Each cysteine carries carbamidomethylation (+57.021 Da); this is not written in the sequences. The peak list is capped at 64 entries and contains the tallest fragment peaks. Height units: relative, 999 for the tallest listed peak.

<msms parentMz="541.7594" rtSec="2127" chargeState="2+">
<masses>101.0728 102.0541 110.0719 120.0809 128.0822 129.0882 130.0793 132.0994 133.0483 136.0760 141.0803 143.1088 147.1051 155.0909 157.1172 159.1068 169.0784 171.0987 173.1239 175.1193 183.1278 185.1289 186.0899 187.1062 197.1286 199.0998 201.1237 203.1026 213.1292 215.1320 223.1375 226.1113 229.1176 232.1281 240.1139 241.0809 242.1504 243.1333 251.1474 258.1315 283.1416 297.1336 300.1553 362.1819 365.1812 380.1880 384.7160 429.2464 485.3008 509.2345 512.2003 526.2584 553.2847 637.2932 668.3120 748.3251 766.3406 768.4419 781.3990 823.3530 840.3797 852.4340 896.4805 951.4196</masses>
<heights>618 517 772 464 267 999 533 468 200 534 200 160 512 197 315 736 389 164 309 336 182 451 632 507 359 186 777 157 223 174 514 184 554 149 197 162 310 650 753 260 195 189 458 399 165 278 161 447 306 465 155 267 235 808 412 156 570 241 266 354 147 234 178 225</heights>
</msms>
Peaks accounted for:
y1+ +L: 132.0994
b2+ +HL: 251.1474
b3+ +E: 380.1880
b4+ +E: 509.2345
b5+ +Q: 637.2932
b6+ +E: 766.3406
b7+ +G: 823.3530
b8+ +Q: 951.4196
y2-H2O+: 242.1504
y2-NH3+: 243.1333
y3-NH3+: 300.1553
b3-H2O+: 362.1819
b6-H2O+: 748.3251
E immonium: 102.0541
H immonium: 110.0719
Proposed sequence: HLEEQEGQL [high, 99%]
Elemental formula: C45H71N13O18
Theoretical neutral mass: 1081.5040 Da
Share of listed intensity explained: 31%
Backbone bonds with an ion: 7 of 8
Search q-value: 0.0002
Protein match: Involucrin (IVL, P07476)
Protein positions: 432-440
Cleavage: one end was not made by the enzyme
Order not fixed by the main ion series: H1-L2

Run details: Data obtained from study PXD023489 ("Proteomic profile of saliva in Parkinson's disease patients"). Organism of origin: Homo sapiens. The sample: material: saliva. Digestion of the proteins employed trypsin. Acquired on Q Exactive.